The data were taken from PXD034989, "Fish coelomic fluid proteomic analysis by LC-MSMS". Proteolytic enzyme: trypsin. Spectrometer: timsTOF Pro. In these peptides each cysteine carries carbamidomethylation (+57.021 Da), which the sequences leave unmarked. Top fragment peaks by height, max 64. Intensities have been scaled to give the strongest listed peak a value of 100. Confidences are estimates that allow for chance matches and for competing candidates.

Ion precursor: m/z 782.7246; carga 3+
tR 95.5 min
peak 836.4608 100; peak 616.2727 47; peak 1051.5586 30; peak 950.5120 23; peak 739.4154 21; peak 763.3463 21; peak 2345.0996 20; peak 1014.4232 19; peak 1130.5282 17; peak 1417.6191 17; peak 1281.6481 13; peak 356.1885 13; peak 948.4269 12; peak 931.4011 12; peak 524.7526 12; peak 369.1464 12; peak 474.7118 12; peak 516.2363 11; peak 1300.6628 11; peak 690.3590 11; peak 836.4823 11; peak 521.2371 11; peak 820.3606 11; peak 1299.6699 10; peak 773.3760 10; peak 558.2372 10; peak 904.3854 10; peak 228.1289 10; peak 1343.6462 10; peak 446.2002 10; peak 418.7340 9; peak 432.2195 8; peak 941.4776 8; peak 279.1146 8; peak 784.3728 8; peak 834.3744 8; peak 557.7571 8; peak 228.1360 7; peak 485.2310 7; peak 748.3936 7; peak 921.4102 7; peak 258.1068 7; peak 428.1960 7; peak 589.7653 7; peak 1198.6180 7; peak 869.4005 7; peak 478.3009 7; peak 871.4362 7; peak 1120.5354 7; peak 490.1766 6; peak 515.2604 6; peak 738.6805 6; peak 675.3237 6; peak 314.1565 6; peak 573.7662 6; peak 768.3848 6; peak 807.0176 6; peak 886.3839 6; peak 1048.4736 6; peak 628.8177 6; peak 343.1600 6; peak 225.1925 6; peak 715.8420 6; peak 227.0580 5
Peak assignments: {"y4": 478.3009, "y6": 739.4154, "y7": 836.4608, "y7 2+": 418.7340, "y8": 950.5120, "y9": 1051.5586, "y10": 1198.6180, "y11": 1299.6699, "b2": 228.1360, "b3": 356.1885, "b4": 485.2310, "b5": 616.2727, "b6": 763.3463, "b7": 834.3744, "b8": 948.4269, "y11-H2O": 1281.6481, "y13-NH3 2+": 748.3936, "b8-NH3": 931.4011, "b10-H2O": 1130.5282, "internal QE": 258.1068, "internal MF": 279.1146, "internal FANV": 432.2195, "internal PFNFAL": 690.3590, "y11 13C": 1300.6628}
Best candidate: VQQEMFANVTFTNPFNFALK (confident, 99%)
Intensity explained: 54%; Bonds covered: 14 of 19; Protein match: Transglutaminase-like domain-containing protein (LOC116057795, A0A8C9YM72); Protein positions: 580-599; Precursor neutral mass: 2345.152 Da; Residues the ladder does not order: V1-Q2, F15-N16, F17-K20